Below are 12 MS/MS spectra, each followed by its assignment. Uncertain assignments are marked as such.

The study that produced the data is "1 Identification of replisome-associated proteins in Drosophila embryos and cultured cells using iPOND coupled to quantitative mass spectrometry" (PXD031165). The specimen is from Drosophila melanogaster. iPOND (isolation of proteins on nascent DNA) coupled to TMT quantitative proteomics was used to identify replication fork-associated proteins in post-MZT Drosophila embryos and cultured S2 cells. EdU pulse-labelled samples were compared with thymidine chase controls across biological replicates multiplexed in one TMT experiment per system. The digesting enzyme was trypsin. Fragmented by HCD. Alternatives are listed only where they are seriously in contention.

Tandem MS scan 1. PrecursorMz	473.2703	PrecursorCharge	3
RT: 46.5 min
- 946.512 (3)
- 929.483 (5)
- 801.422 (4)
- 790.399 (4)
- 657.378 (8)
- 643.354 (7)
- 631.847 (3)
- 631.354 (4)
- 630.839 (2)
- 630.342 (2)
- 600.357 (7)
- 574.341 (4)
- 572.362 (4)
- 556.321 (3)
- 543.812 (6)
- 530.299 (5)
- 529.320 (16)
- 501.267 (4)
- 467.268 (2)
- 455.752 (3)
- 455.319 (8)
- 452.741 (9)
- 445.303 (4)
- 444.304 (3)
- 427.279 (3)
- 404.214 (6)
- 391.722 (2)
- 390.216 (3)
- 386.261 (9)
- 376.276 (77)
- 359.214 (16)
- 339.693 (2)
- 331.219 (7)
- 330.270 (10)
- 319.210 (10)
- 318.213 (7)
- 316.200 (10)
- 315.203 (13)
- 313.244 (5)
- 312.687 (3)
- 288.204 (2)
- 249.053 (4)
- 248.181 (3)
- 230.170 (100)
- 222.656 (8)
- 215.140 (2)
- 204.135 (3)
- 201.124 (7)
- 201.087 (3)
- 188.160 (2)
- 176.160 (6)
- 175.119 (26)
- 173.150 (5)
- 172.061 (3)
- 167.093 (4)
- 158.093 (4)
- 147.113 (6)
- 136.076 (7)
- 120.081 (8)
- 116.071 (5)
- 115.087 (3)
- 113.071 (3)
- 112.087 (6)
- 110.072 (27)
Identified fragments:
| m/z | ion |
|---|---|
| 112.087 | immonium R-NH3 |
| 158.093 | y1-NH3 |
| 175.119 | y1 |
| 222.656 | y3(2+) |
| 230.170 | cleaved tag |
| 331.219 | y2 |
| 359.214 | b1 |
| 427.279 | y3-NH3 |
| 444.304 | y3 |
| 467.268 | prec-H2O(3+) |
| 529.320 | b3 |
| 530.299 | y10(2+) |
| 556.321 | y4-NH3 |
| 572.362 | a4 |
| 600.357 | b4 |
| 643.354 | y5-NH3 |
| 657.378 | b5 |
| 801.422 | y7-NH3 |
| 929.483 | y9-NH3 |
| 946.512 | y9 |
Best match: (tmt)-EIGAGTSEIRR
Match confidence: confident, 99%
Calculated mass: 1416.7888 Da
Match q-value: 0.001
Peptide ends: one end was not made by the enzyme

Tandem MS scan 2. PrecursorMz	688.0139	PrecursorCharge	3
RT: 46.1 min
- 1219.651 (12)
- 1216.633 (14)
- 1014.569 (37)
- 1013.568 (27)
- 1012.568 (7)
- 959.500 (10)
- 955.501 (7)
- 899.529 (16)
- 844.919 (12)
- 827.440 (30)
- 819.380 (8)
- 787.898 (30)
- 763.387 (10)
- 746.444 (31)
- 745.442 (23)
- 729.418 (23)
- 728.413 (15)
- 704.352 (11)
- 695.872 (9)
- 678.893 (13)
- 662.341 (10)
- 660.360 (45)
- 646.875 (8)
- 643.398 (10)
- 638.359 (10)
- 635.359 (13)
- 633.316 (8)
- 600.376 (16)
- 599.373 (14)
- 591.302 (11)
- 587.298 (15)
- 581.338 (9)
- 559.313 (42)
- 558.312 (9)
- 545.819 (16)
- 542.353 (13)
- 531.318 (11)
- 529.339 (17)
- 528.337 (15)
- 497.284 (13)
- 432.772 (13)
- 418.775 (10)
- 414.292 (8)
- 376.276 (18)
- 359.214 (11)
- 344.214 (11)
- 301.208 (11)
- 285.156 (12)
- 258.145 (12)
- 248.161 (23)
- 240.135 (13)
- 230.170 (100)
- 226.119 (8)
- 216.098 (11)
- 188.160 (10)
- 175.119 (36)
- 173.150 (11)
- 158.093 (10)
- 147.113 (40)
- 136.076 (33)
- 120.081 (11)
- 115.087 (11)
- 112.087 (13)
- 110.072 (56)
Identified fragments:
| m/z | ion |
|---|---|
| 112.087 | immonium R-NH3 |
| 158.093 | y1-NH3 |
| 175.119 | y1 |
| 230.170 | cleaved tag |
| 591.302 | b3 |
| 662.341 | b4 |
| 763.387 | b5 |
| 827.440 | y8 |
| 955.501 | y9 |
Best match: (tmt)-VM(ox)DATQSQQPSPQSVGR via the M+1 peak
Match confidence: likely, 70%
Next best: another sequence or form [unlikely, 30%]

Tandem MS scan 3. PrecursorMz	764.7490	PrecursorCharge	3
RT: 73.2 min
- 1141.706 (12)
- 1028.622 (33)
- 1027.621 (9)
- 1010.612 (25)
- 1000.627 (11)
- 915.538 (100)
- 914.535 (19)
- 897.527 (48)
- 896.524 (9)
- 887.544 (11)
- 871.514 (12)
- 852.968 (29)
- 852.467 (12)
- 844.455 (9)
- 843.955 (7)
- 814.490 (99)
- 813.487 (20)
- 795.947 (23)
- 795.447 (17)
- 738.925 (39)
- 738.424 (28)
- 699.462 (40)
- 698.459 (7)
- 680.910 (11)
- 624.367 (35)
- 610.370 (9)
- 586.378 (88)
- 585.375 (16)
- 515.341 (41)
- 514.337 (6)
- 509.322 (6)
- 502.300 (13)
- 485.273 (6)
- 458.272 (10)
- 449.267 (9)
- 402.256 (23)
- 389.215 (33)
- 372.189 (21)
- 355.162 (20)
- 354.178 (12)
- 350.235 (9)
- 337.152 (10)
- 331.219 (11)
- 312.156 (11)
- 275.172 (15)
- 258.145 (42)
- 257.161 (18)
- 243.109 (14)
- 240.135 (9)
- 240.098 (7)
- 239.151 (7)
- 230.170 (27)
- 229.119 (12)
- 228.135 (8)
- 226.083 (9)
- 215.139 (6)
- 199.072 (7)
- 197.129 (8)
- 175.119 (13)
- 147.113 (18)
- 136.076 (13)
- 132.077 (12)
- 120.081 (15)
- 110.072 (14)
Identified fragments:
| m/z | ion |
|---|---|
| 230.170 | cleaved tag |
| 402.256 | b3(2+) |
| 509.322 | b5(2+) |
| 624.367 | b7(2+) |
| 680.910 | b8(2+) |
| 738.424 | b9(2+) |
| 738.925 | b9(2+) isotope |
| 795.447 | b10(2+) |
| 795.947 | b10(2+) isotope |
| 843.955 | b11-NH3(2+) |
| 844.455 | b11-NH3(2+) isotope |
| 852.467 | b11(2+) |
Best match: (tmt)-SK(tmt)ELTTEIDNNIEQIS
Match confidence: likely, 75%
Next best: another sequence or form [unlikely, 25%]

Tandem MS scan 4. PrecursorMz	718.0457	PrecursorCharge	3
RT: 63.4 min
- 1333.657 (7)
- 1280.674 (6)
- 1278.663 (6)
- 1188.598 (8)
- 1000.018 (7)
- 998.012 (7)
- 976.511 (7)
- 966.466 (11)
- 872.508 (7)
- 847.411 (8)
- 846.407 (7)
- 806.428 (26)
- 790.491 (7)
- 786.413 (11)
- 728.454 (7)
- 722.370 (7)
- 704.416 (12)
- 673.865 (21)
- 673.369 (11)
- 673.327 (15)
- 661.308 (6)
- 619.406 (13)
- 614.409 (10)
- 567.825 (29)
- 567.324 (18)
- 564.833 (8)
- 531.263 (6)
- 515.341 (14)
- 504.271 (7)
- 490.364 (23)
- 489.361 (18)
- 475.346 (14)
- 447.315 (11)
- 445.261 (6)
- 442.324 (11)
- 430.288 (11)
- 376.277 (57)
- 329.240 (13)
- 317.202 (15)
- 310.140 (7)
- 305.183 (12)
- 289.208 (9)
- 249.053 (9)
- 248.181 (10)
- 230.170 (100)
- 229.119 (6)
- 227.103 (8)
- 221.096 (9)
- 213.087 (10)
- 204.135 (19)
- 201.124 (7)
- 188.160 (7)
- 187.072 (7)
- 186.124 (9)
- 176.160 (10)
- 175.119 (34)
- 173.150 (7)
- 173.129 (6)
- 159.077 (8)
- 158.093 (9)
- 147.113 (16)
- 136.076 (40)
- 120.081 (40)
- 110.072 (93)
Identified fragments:
| m/z | ion |
|---|---|
| 120.081 | immonium F |
| 230.170 | cleaved tag |
| 289.208 | a1 |
| 317.202 | b1 |
| 376.277 | y1 |
| 430.288 | b2 |
| 489.361 | y2 |
| 567.324 | y7(2+) |
| 567.825 | y7(2+) isotope |
| 673.369 | y9(2+) |
| 673.865 | y9(2+) isotope |
| 722.370 | y10-NH3(2+) |
| 806.428 | b5 |
Best match: (tmt)-SLFNDPDERTEEIK(tmt) via the M+1 peak
Match confidence: possible, 50%
Next best: another sequence or form [possible, 50%]

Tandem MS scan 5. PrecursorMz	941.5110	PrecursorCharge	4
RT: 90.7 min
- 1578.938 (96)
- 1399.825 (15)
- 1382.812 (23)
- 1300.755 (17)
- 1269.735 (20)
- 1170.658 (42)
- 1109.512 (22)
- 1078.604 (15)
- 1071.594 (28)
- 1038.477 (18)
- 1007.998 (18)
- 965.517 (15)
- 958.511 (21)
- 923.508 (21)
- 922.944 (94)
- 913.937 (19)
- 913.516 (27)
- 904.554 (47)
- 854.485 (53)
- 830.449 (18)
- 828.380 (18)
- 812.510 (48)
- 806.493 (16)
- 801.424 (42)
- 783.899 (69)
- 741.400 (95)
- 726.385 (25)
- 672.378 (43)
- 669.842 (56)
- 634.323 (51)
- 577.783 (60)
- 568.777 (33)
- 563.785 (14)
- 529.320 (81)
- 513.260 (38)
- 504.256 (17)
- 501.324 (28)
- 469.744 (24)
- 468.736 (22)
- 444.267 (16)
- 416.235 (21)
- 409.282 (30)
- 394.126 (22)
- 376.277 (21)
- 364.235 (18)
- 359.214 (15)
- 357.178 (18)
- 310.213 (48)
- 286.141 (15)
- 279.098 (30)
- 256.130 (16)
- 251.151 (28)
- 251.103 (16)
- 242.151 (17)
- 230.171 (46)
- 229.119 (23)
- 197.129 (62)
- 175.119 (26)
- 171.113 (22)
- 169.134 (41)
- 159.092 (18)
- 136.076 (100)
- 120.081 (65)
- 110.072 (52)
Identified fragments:
| m/z | ion |
|---|---|
| 110.072 | immonium H |
| 136.076 | immonium Y |
| 175.119 | y1 |
| 230.171 | cleaved tag |
| 806.493 | y12(2+) |
| 904.554 | y14(2+) |
| 1038.477 | b9 |
| 1109.512 | b10 |
| 1300.755 | y9 |
| 1399.825 | y10 |
Best match: VDIDEHSELALDYDVAAVPVLVVLQNGK(tmt)EVQR
Match confidence: possible, 60%
Next best: another sequence or form [possible, 40%]

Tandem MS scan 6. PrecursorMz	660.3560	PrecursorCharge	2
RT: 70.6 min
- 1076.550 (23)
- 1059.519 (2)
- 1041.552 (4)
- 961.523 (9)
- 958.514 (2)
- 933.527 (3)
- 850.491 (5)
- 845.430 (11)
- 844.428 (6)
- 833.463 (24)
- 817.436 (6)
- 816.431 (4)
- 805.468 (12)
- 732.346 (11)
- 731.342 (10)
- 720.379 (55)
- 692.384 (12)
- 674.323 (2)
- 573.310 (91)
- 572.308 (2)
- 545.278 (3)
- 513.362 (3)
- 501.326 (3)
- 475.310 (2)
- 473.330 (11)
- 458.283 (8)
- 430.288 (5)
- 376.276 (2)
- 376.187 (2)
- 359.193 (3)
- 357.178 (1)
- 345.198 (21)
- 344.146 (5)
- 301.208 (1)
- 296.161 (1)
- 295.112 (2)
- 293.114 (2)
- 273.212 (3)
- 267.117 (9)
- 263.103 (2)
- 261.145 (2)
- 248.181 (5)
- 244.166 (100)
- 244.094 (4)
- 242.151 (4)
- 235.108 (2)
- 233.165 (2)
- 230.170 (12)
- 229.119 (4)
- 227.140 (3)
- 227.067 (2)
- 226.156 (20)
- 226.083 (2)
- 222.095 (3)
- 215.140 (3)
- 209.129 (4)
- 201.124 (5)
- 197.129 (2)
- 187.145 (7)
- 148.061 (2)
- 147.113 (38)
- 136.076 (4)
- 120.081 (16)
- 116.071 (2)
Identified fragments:
| m/z | ion |
|---|---|
| 120.081 | immonium F |
| 201.124 | a2 |
| 229.119 | b2 |
| 230.170 | cleaved tag |
| 344.146 | b3 |
| 376.276 | y1 |
| 473.330 | y2 |
Best match: DLDFLQDPK(tmt)
Match confidence: possible, 45%
Next best: another sequence or form [possible, 55%]

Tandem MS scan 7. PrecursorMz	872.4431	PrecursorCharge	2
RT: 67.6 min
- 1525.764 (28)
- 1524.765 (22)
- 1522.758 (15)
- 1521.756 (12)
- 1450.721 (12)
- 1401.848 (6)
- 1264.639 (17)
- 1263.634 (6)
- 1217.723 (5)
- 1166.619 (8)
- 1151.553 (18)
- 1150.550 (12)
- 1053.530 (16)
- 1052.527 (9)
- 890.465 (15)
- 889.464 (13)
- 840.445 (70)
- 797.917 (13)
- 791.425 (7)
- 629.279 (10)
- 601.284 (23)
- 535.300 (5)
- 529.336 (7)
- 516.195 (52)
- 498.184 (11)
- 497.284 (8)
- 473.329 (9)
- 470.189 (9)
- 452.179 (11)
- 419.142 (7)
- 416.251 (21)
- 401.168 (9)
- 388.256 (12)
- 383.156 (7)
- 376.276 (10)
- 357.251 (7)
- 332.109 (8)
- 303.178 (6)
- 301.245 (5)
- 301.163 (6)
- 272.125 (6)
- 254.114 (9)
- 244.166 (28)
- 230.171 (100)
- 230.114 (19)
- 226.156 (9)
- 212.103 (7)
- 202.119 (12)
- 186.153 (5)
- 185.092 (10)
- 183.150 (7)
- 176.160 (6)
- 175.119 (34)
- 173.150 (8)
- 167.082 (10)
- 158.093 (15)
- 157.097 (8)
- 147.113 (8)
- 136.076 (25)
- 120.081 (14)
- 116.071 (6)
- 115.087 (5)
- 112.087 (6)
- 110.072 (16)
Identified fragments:
| m/z | ion |
|---|---|
| 112.087 | immonium R-NH3 |
| 136.076 | immonium Y |
| 158.093 | y1-NH3 |
| 175.119 | y1 |
| 230.171 | cleaved tag |
| 303.178 | y3 |
| 388.256 | a1 |
| 416.251 | b1 |
| 529.336 | b2 |
| 889.464 | b6 |
| 890.465 | b6 isotope |
| 1052.527 | b7 |
| 1053.530 | b7 isotope |
| 1150.550 | y11-CH4SO |
| 1151.553 | y11-CH4SO isotope |
| 1263.634 | y12-CH4SO |
| 1264.639 | y12-CH4SO isotope |
Best match: (tmt)-WISSGEYIQM(ox)AGR via the M+1 peak
Match confidence: likely, 75%
Next best: another sequence or form [unlikely, 25%]

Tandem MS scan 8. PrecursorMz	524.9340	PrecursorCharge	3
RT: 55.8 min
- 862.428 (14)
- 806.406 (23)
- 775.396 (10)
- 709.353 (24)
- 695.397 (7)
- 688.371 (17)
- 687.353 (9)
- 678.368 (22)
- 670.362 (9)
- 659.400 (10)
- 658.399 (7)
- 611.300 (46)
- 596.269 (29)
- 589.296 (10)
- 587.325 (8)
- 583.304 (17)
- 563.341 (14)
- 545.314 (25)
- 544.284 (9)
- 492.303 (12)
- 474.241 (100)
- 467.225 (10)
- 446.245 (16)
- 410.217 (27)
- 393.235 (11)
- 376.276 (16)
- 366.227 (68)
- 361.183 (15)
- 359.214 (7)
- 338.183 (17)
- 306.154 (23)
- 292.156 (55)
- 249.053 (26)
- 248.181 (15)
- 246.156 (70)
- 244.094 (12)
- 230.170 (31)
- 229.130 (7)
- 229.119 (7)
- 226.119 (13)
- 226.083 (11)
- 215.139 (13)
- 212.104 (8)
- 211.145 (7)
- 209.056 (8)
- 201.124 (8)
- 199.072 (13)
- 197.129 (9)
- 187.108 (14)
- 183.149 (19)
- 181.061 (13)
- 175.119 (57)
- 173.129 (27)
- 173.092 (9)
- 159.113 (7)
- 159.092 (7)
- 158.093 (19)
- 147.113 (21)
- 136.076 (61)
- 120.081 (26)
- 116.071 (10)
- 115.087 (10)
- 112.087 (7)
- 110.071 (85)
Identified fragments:
| m/z | ion |
|---|---|
| 110.071 | immonium H |
| 112.087 | immonium R-NH3 |
| 158.093 | y1-NH3 |
| 175.119 | y1 |
| 229.130 | y2-NH3 |
| 230.170 | cleaved tag |
| 246.156 | y2 |
| 306.154 | b3(2+) |
| 359.214 | b1 |
| 361.183 | y3 |
| 446.245 | a2 |
| 474.241 | b2 |
| 583.304 | a3 |
| 589.296 | y5 |
| 611.300 | b3 |
| 775.396 | y7 |
| 862.428 | y8 |
Best match: (tmt)-EDHVSSVLDDAR via the M+1 peak
Match confidence: confident, 99%
Calculated mass: 1570.7790 Da
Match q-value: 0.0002

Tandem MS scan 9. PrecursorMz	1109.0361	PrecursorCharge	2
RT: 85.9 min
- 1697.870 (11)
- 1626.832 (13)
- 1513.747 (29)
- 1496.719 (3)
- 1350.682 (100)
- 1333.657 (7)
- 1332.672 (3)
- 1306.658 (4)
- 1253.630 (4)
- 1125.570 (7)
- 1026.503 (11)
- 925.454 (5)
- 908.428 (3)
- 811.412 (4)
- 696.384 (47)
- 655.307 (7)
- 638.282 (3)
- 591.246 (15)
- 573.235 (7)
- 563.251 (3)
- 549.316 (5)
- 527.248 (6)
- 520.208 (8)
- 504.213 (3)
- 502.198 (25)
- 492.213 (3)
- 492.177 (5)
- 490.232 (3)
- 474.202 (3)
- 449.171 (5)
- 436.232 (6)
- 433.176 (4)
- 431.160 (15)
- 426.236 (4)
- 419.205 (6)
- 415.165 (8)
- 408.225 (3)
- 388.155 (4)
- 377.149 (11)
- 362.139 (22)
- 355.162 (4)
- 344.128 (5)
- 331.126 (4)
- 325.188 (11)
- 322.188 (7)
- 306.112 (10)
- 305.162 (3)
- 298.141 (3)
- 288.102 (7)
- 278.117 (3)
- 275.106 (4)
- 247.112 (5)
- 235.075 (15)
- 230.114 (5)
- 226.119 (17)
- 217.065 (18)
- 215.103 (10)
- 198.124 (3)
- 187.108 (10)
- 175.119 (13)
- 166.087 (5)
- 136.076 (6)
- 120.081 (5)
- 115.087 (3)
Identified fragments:
| m/z | ion |
|---|---|
| 120.081 | immonium F |
| 136.076 | immonium Y |
| 175.119 | y1 |
| 187.108 | a2 |
| 198.124 | int(PQ-CO) |
| 215.103 | b2 |
| 217.065 | int(M(ox)S-H2O) |
| 226.119 | int(PQ) |
| 230.114 | int(SAA) |
| 235.075 | int(M(ox)S) |
| 247.112 | int(VM(ox)) |
| 288.102 | int(M(ox)SA-H2O) |
| 298.141 | b3-CH4SO |
| 305.162 | y2-NH3 |
| 306.112 | int(M(ox)SA) |
| 322.188 | y2 |
| 325.188 | int(PQV) |
| 331.126 | int(TND) |
| 344.128 | b3-H2O |
| 362.139 | b3 |
| 377.149 | int(NDF) |
| 419.205 | y3-NH3 |
| 426.236 | int(PQVT) |
| 431.160 | b4-H2O |
| 436.232 | y3 |
| 449.171 | b4 |
| 490.232 | int(NDFL) |
| 492.213 | a5 |
| 502.198 | b5-H2O |
| 520.208 | b5 |
| 527.248 | b6-CH4SO |
| 549.316 | y4 |
| 563.251 | a6 |
| 573.235 | b6-H2O |
| 591.246 | b6 |
| 655.307 | int(PQVTND) |
| 696.384 | y5 |
| 811.412 | y6 |
| 908.428 | y7-NH3 |
| 925.454 | y7 |
| 1026.503 | y8 |
| 1125.570 | y9 |
| 1253.630 | y10 |
| 1332.672 | y11-H2O |
| 1333.657 | y11-NH3 |
| 1350.682 | y11 |
| 1496.719 | y12-NH3 |
| 1513.747 | y12 |
| 1626.832 | y13 |
| 1697.870 | y14 |
Best match: DVM(ox)SAALYPQVTNDFLNFR
Match confidence: confident, 99%
Calculated mass: 2216.0572 Da
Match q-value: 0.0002

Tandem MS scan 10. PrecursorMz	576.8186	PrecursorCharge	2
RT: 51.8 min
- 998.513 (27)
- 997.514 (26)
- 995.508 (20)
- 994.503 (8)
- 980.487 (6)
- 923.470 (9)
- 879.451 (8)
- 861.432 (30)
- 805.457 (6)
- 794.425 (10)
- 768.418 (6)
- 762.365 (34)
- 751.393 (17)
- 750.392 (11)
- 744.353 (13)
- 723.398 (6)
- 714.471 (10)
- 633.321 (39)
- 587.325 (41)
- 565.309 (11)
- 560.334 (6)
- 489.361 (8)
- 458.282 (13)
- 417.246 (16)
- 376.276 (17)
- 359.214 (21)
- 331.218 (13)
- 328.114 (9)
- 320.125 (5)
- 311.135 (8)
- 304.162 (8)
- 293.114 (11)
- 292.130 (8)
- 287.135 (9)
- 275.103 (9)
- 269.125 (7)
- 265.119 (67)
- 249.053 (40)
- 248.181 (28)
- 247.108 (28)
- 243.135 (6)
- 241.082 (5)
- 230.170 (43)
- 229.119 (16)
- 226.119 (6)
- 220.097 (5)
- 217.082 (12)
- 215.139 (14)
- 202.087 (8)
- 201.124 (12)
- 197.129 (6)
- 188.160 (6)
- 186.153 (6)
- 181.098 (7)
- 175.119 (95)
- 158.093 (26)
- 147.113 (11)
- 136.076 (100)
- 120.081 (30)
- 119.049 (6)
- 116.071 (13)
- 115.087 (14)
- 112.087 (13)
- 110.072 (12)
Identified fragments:
| m/z | ion |
|---|---|
| 112.087 | immonium R-NH3 |
| 136.076 | immonium Y |
| 158.093 | y1-NH3 |
| 175.119 | y1 |
| 230.170 | cleaved tag |
| 331.218 | a1 |
| 359.214 | b1 |
| 458.282 | b2 |
| 565.309 | y4 |
| 587.325 | b3 |
| 750.392 | b4 |
| 751.393 | b4 isotope |
Best match: (tmt)-EVEYQVR via the M+1 peak
Match confidence: probable, 95%
Calculated mass: 1150.6185 Da
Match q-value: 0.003

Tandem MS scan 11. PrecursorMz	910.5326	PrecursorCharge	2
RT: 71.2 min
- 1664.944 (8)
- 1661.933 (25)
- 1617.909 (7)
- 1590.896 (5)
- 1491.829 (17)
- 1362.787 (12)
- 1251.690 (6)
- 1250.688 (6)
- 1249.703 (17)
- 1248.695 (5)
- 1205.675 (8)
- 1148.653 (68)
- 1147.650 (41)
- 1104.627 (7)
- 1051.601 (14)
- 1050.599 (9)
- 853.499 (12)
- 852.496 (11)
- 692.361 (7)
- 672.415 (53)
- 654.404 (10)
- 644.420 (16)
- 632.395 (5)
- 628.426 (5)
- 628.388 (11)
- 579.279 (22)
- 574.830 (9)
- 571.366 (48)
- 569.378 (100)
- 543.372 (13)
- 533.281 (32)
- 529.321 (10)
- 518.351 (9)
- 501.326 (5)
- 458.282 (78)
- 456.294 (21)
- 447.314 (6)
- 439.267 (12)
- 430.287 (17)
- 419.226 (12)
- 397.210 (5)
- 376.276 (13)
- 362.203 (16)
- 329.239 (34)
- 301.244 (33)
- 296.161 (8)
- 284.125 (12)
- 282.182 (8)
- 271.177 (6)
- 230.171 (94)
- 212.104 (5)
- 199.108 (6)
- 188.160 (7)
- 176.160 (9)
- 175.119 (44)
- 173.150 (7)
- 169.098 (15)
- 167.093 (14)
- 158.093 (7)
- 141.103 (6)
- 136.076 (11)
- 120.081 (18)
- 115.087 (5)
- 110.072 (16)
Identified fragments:
| m/z | ion |
|---|---|
| 141.103 | int(PA-CO) |
| 158.093 | y1-NH3 |
| 169.098 | int(PA) |
| 175.119 | y1 |
| 199.108 | int(TP) |
| 230.171 | cleaved tag |
| 271.177 | y2-NH3 |
| 282.182 | int(IPA) |
| 284.125 | int(PAD) |
| 296.161 | int(TPP) |
| 301.244 | a1 |
| 329.239 | b1 |
| 397.210 | int(TPPT) |
| 430.287 | a2 |
| 439.267 | y4-NH3 |
| 456.294 | y4 |
| 458.282 | b2 |
| 543.372 | a3 |
| 569.378 | y5 |
| 571.366 | b3 |
| 579.279 | int(PPTPAD) |
| 644.420 | a4 |
| 654.404 | b4-H2O |
| 672.415 | b4 |
| 852.496 | y8 |
| 853.499 | y8 isotope |
| 1050.599 | y10 |
| 1051.601 | y10 isotope |
| 1147.650 | y11 |
| 1148.653 | y11 isotope |
| 1248.695 | y12 |
| 1249.703 | y12 isotope |
| 1250.688 | b10 |
| 1251.690 | b10 isotope |
Best match: (tmt)-VELTPPTPADIPAIR via the M+1 peak
Match confidence: confident, 99%
Calculated mass: 1818.0454 Da
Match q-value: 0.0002

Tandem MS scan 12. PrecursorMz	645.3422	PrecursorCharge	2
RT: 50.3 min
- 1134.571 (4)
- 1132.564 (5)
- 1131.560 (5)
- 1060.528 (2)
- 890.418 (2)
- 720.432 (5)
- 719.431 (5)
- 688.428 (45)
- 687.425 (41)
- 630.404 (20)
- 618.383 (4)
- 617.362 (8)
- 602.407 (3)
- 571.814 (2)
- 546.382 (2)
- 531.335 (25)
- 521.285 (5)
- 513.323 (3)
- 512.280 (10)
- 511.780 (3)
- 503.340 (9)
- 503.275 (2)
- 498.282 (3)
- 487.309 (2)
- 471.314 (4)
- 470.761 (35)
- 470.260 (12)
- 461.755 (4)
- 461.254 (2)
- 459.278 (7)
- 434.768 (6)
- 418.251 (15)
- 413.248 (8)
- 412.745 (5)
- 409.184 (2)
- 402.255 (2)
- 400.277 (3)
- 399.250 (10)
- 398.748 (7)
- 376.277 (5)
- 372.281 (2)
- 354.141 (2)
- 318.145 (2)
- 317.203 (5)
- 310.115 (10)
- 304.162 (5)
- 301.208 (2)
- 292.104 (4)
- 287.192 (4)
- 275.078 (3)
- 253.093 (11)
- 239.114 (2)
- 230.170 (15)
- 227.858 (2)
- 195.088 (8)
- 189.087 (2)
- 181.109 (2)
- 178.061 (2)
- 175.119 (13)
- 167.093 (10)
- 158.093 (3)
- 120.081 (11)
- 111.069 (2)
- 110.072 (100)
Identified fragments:
| m/z | ion |
|---|---|
| 110.072 | immonium H |
| 120.081 | immonium F |
| 158.093 | y1-NH3 |
| 175.119 | y1 |
| 230.170 | cleaved tag |
| 287.192 | b1 |
| 304.162 | y2 |
| 372.281 | a2 |
| 400.277 | b2 |
| 471.314 | b3 |
| 618.383 | b4 |
| 719.431 | b5 |
| 720.432 | b5 isotope |
Best match: (tmt)-GLAFTHEER via the M+1 peak
Match confidence: likely, 65%
Next best: another sequence or form [unlikely, 35%]